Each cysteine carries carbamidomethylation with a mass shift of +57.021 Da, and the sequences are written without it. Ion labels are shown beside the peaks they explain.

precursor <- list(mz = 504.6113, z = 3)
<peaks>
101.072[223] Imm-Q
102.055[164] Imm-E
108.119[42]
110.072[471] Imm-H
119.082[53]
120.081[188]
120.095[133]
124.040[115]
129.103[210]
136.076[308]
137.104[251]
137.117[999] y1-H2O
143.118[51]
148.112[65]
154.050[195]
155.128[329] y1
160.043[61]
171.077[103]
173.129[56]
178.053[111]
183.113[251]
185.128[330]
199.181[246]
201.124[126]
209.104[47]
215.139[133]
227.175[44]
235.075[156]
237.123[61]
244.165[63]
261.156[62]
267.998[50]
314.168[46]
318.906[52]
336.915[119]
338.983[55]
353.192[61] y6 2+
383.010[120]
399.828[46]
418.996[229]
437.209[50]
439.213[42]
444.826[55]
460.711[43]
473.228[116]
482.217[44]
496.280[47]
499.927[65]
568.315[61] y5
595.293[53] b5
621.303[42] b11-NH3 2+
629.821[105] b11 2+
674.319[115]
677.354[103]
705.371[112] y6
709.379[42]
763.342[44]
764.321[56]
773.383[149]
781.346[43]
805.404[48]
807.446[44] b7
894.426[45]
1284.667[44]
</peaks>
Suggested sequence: K[Label:13C(6)15N(2)]TQNDVLHAENVK[Label:13C(6)15N(2)]
How sure: weak, 60%
Other possibilities: something unlisted - weak, 40%

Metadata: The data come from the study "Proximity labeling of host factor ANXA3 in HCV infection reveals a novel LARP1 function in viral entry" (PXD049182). The study looks for host proteins near annexin A3 (ANXA3) in hepatitis C virus-infected hepatoma cells, using BioID2 proximity labeling with SILAC quantification. ANXA3-BioID2 or BioID2-only cells, HCV-infected or uninfected, were biotin-labeled. Conditions of this sample: organism: Homo sapiens; hepatitis C virus; strain: Huh7.5; material: cell lysate streptavidin pull-down; extract: biotinylated proteins, streptavidin enrichment, in-gel trypsin digest. Proteins were proteolysed with trypsin. Fragmentation by HCD; spectra measured on Q Exactive.